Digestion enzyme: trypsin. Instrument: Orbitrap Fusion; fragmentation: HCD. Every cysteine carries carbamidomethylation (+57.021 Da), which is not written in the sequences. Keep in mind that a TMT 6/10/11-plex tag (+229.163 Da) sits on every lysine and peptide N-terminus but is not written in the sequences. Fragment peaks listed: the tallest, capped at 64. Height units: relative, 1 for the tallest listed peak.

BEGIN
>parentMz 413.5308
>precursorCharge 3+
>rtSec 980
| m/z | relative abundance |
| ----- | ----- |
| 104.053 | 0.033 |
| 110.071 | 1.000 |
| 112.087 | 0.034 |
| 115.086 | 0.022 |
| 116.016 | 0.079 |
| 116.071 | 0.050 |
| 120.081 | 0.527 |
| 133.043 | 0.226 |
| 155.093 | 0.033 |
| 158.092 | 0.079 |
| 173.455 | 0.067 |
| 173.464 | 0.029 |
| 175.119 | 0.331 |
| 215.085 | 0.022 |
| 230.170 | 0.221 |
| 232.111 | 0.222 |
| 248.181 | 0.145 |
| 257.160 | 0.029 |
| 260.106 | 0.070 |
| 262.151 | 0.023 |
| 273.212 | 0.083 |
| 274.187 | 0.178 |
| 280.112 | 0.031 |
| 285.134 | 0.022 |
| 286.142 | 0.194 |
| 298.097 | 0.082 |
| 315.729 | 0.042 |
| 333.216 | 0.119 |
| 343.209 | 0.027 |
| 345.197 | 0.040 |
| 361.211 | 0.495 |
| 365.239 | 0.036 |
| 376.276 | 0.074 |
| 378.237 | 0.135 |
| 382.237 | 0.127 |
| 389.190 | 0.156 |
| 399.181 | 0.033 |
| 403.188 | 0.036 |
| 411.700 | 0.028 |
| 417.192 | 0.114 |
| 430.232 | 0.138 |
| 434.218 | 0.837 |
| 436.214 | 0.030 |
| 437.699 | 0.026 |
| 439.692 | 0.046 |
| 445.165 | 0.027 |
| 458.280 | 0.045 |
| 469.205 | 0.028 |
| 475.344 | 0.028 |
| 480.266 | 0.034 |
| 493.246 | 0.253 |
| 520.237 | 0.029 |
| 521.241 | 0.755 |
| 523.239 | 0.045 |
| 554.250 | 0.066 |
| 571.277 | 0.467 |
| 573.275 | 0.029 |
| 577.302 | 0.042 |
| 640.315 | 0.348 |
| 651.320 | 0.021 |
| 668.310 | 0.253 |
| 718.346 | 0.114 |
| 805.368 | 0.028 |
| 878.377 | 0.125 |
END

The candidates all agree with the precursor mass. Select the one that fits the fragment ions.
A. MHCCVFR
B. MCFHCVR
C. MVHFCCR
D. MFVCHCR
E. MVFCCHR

MCFHCVR, labeled B. The number of matched b and y ions is 4 for A, 13 for B, 4 for C, 4 for D and 4 for E.

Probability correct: 0.99
Ions assigned:
175.119 y1
274.187 y2
434.218 y3
571.277 y4
286.142 y4 2+
718.346 y5
878.377 y6
439.692 y6 2+
361.211 b1
521.241 b2
668.310 b3
805.368 b4
403.188 b4 2+
158.092 y1-NH3
257.160 y2-NH3
417.192 y3-NH3
554.250 y4-NH3
333.216 a1
493.246 a2
640.315 a3
232.111 int. CV-CO
260.106 int. CV
285.134 int. FH
298.097 int. HC
445.165 int. CFH
104.053 Imm-M
110.071 Imm-H
112.087 Imm-R-NH3
120.081 Imm-F
133.043 Imm-C(cam)
230.170 intact tag